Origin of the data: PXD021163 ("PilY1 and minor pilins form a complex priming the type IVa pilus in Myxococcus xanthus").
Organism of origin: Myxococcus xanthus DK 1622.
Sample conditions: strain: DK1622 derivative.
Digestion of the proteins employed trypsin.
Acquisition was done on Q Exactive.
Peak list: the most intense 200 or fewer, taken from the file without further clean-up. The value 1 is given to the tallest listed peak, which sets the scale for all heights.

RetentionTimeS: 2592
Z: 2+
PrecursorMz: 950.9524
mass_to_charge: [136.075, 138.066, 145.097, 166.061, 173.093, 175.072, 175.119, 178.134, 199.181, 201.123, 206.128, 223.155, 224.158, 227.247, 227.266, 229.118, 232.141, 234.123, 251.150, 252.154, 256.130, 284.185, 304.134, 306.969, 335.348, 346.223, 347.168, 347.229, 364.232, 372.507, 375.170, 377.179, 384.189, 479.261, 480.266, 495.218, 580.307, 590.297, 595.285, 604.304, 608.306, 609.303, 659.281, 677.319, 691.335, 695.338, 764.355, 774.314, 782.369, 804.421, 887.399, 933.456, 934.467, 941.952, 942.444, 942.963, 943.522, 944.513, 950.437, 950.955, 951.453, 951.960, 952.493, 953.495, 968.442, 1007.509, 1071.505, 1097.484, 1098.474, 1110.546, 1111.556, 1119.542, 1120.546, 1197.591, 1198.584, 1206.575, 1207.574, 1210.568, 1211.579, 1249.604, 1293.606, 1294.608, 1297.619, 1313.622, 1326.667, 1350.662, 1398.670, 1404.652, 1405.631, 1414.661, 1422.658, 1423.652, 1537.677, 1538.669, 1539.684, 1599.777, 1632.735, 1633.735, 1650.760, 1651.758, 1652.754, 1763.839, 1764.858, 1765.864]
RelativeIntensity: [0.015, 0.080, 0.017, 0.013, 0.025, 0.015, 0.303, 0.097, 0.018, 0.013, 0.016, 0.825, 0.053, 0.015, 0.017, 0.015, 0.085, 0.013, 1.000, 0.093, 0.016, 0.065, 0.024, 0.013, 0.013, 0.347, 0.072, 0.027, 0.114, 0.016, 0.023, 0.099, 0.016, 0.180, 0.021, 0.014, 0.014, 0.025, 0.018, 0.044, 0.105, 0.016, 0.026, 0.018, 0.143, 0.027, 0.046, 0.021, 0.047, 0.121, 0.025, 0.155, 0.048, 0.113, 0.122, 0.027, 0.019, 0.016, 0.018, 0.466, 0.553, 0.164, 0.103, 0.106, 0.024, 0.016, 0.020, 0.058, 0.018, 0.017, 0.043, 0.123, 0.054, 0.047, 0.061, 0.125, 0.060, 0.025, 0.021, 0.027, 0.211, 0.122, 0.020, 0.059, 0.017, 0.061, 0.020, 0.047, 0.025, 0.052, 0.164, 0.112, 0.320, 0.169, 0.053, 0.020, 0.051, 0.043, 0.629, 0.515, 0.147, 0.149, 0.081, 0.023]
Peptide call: HLLDESSWELSNISDR - 0.99
Molecular formula: C81H125N23O30; Cleavages seen: 13 of 15; Precursor neutral mass: 1899.890 Da
Interpreted peaks:
  251.15 b2
  223.16 a2
  1650.76 y14
  951.45 precursor²⁺ iso1
  1651.76 y14 iso1
  950.96 precursor²⁺
  346.22 b3-H2O
  1537.68 y13
  175.12 y1
  1293.61 y11
  479.26 b4
  1538.67 y13 iso1
  1422.66 y12
  951.96 precursor²⁺ iso2
  933.46 y8
  1763.84 y15
  1652.75 y14 iso2
  691.34 y6
  1206.58 y10
  1119.54 y9
  1294.61 y11 iso1
  804.42 y7
  364.23 b3
  941.95 precursor-H2O²⁺
  1423.65 y12 iso1
  608.31 b5
  377.18 y3
  252.15 b2 iso1
  1207.57 y10 iso1
  1097.48 b9
  1120.55 y9 iso1
  1539.68 y13 iso2
  224.16 a2 iso1
  1632.74 y14-H2O
  934.47 y8 iso1
  782.37 b7
  1404.65 y12-H2O
  764.36 b7-H2O
  604.30 y5
  1633.74 y14-H2O iso1
  695.34 b6
  347.23 b3-H2O iso1
  1405.63 y12-NH3
  1210.57 b10
  590.30 b5-H2O
  968.44 b8
  480.27 b4 iso1
  1211.58 b10 iso1
  1297.62 b11
  595.29 y10-NH3²⁺
  677.32 b6-H2O
  229.12 int. LD
  175.07 int. SS
  580.31 a5
  201.12 int. LS
Probably mixed in: TAMALTGNAALLDSSYM(ox)R (2+, m/z 951.46): b2 173.09, b3 304.13, b4 375.17, y5 659.28, y6 774.31, y12 1313.62, y13 1414.66